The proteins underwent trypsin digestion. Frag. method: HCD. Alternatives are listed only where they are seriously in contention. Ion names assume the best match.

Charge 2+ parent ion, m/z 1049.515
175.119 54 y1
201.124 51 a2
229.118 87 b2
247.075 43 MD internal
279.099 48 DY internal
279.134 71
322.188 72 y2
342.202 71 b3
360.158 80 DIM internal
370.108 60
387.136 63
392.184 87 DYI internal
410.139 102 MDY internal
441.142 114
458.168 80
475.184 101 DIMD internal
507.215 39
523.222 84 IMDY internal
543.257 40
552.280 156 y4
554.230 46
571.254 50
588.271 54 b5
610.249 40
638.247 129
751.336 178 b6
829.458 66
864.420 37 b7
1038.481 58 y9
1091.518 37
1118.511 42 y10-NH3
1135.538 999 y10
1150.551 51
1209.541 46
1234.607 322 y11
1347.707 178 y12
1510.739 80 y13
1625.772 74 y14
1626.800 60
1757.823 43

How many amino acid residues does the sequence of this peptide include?
18 residues long.

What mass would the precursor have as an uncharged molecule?
M = (m/z − 1.00728) × 2 = 2097.015 Da.

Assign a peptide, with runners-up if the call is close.
IDIMDYIVPGNVTDTEFR (99%)

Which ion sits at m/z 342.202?
m/z: 342.202 | Ion: b3 | Description: the first 3 residues (IDI), charge 1+

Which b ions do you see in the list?
b2, b3, b5, b6 and b7.

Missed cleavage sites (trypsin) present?
None were missed.